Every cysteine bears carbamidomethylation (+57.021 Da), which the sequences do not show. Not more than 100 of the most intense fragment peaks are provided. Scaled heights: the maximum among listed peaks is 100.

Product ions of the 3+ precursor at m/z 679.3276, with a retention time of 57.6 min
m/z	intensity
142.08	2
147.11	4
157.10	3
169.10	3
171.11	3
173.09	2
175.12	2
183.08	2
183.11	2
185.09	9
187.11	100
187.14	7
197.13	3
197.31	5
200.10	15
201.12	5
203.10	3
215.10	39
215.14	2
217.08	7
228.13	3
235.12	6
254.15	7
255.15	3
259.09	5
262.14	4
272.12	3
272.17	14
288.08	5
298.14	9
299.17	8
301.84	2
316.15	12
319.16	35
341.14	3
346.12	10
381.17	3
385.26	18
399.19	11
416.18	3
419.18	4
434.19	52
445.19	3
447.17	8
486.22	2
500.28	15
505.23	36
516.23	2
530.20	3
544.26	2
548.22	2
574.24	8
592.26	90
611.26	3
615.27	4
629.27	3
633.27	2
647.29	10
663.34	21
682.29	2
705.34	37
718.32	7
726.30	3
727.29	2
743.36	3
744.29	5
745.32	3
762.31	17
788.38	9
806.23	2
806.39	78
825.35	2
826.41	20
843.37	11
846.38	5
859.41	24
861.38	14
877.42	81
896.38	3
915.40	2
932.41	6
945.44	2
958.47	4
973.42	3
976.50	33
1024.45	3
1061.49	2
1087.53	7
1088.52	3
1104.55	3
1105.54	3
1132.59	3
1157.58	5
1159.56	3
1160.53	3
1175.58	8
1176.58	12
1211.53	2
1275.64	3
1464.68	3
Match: DVTTSEEVAQVATISAN[+0.9840]GDK 0.99
Mods: deamidation on N17 | Calculated mass: 2034.9593 Da | Explained intensity: 78% | Bond coverage: 16 of 19 | Source protein: Heat shock protein 60 (SMACR_02337, A0A8S8ZTK5) | Position in protein: 160-179 | Protein's organism: Sordaria macrospora | Measured neutral mass: 2034.961 Da | Residues the ladder does not order: D1-V2, T4-E6
Peaks accounted for:
ion	m/z
y1 +K	147.11
y2 +D	262.14
y3 +G	319.16
y4 +N[+0.9840]	434.19
y5 +A	505.23
y6 +S	592.26
y7 +I	705.34
y8 +T	806.39
y9 +A	877.42
y10 +V	976.50
y11 +Q	1104.55
y12 +A	1175.58
b2 +DV	215.10
b3 +T	316.15
b6 +TSE	633.27
b7 +E	762.31
b8 +V	861.38
b9 +A	932.41
b11 +QV	1159.56
y4-18	416.18
y6-18	574.24
y8-18	788.38
y9-18	859.41
y11-17	1087.53
y11-17^2+	544.26
y12-18	1157.58
b3-18	298.14
b4-18	399.19
b5-18	486.22
b6-18	615.27
b8-18	843.37
a2	187.11
internal-VA	171.11
internal-AT	173.09
internal-VT-18	183.11
internal-TT-18	185.09
internal-TI-28	187.14
internal-TI-18	197.13
internal-AQ	200.10
internal-VT	201.12
internal-TT	203.10
internal-TI	215.14
internal-SE	217.08
internal-QV	228.13
internal-EE	259.09
internal-N[+0.9840]GD	288.08
internal-VAQ	299.17
internal-SEE	346.12
internal-TTSE	419.18
internal-SEEV	445.19
internal-TSEE	447.17

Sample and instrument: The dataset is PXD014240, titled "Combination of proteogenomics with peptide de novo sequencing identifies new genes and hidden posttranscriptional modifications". Taxon: Sordaria macrospora. The sample: strain: R19027 (wild type); genotype: wild type; genome: PRJNA391581; material: mycelium; time: 7 days; medium: BMM liquid medium; method: trypsin digestion, pH 8. Protease for the digest: trypsin.